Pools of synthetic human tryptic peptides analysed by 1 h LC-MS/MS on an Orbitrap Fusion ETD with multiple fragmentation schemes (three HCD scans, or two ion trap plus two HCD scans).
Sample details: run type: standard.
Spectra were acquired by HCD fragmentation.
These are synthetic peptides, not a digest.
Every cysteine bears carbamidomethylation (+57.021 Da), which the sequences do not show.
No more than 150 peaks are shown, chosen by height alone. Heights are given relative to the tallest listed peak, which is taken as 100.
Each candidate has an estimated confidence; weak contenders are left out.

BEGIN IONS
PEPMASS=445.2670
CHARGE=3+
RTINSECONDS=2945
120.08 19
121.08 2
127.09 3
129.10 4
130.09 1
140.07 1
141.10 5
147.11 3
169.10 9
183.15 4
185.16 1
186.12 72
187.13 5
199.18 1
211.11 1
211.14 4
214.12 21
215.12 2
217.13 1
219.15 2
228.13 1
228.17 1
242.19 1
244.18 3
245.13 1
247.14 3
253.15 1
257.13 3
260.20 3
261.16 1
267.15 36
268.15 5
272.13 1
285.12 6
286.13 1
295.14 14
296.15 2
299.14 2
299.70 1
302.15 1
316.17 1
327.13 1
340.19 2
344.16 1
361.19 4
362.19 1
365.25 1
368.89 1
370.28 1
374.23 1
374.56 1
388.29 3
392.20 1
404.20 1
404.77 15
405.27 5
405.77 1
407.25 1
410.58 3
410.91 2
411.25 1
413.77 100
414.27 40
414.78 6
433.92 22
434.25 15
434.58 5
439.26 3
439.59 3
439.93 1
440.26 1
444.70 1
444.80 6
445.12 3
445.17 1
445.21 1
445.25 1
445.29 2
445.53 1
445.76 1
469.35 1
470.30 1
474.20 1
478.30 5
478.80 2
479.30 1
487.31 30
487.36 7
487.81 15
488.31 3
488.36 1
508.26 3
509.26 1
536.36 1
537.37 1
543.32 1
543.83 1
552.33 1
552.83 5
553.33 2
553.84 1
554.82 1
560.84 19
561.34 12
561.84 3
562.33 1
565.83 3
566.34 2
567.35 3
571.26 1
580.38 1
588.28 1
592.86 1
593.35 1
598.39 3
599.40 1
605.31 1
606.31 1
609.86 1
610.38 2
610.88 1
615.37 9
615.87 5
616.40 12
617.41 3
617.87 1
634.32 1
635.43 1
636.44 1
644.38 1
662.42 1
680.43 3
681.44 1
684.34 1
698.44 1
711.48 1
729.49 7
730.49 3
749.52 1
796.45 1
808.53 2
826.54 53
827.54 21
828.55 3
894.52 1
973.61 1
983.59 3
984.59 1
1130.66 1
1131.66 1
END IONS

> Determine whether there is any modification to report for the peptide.
None to report.

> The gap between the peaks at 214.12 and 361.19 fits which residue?
Measured gap 147.07 versus residue mass 147.07: a match to phenylalanine (F).

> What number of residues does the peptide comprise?
A total of 11 residues.

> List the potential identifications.
NVFFPLEVKLK, 99%

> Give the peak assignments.
y7++	413.77
a2	186.12
y7	826.54
y7++ M+1	414.27
int(FF-CO)	267.15
y8++	487.31
b2	214.12
y7 M+1	827.54
Imm-F	120.08
y9++	560.84
y7-H2O++	404.77
y8++ M+1	487.81
int(FF)	295.14
y5	616.40
y9++ M+1	561.34
y6	729.49
y4	487.36
y7++ M+2	414.78
int(FF-CO) M+1	268.15
y8-H2O++	478.30
y7-H2O++ M+1	405.27
a2 M+1	187.13
b3	361.19
y1-H2O	129.10
int(PL)	211.14
int(PL-CO)	183.15
y5 M+1	617.41
int(PLEVKL)	680.43
y3	388.29
y7 M+2	828.55
b4	508.26
int(VF)	247.14
precursor-NH3+++	439.59
y9++ M+2	561.84
y2	260.20
y8++ M+2	488.31
y4++	244.18
int(PLEV)	439.26
y1	147.11
y5-H2O	598.39
y6 M+1	730.49
int(PLEVK)	567.35
int(PLE)	340.19
int(FF) M+1	296.15
y10++	610.38
y8-H2O++ M+1	478.80
y7-H2O	808.53
int(VF-CO)	219.15
b2 M+1	215.12
Imm-F M+1	121.08
y8	973.61
int(FP-CO)	217.13
precursor-NH3+++ M+1	439.93
y7-H2O++ M+2	405.77
y9-NH3++	552.33
int(LEVK)	470.30
int(FP)	245.13
y5-H2O++	299.70
precursor-NH3+++ M+2	440.26
y5-H2O M+1	599.40
b5	605.31
y10++ M+1	610.88
int(PLEVKL) M+1	681.44
y10+++	407.25
y6++	365.25
y9+++	374.23
y4 M+1	488.36
y6-H2O	711.48
y9+++ M+1	374.56
y1-NH3	130.09
b4 M+1	509.26
int(FFP)	392.20
b5-NH3	588.28
y4-H2O	469.35
b3-NH3	344.16
b3 M+1	362.19
y3-H2O	370.28
b5 M+1	606.31
y2-H2O	242.19
int(VK)	228.17